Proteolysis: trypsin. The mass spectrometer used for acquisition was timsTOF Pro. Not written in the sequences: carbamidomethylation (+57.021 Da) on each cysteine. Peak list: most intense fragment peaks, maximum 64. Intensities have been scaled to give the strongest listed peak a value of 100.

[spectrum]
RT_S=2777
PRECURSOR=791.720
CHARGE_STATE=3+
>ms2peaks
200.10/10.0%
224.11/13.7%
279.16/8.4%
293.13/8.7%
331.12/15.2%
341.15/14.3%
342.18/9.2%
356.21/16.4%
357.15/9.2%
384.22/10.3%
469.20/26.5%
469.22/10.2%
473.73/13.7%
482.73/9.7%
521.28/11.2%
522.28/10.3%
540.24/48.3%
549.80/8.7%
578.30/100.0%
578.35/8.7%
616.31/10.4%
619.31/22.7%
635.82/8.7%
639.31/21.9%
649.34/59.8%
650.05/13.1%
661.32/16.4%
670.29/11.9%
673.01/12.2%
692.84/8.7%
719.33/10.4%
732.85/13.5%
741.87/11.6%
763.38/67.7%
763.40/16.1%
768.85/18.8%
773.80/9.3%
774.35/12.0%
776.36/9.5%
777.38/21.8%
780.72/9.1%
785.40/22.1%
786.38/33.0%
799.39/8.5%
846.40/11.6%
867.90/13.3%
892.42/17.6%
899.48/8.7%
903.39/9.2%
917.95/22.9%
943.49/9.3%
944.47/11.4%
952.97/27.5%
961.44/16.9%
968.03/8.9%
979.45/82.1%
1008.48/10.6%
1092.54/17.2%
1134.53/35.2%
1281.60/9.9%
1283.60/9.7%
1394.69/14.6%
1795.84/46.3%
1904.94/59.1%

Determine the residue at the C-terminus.
Residue: arginine (R).

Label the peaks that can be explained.
521.28 -> y4 | 578.30 -> y5 +G | 649.34 -> y6 +A | 763.38 -> y7 +N | 892.42 -> y8 +E | 979.45 -> y9 +S | 1092.54 -> y10 +L | 799.39 -> y15^2 | 1904.94 -> y18 +AVH | 952.97 -> y18^2 | 341.15 -> b4 | 469.20 -> b5 +Q | 540.24 -> b6 +A | 639.31 -> b7 +V | 776.36 -> b8 +H | 1134.53 -> b12 | 1281.60 -> b13 +F | 1394.69 -> b14 +L | 1795.84 -> b18 | 356.21 -> y3-H2O | 961.44 -> y9-H2O | 741.87 -> y14-H2O^2 | 944.47 -> y18-NH3^2 | 1008.48 -> y19-NH3^2 | 732.85 -> b15-NH3^2 | 200.10 -> int(AQ) | 331.12 -> int(SEN)

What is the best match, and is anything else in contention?
1) [-17.0265]-QTGAQAVHPGFGFLSENAGFAQR | secure, 99%

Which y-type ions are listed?
y4, y5, y6, y7, y8, y9, y10, y15 and y18.

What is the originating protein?
propionyl-CoA carboxylase (CCNA_02261, A0A0H3CA85), residues 72 to 94.

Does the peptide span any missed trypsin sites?
The peptide contains none.

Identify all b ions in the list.
b4, b5, b6, b7, b8, b12, b13, b14 and b18.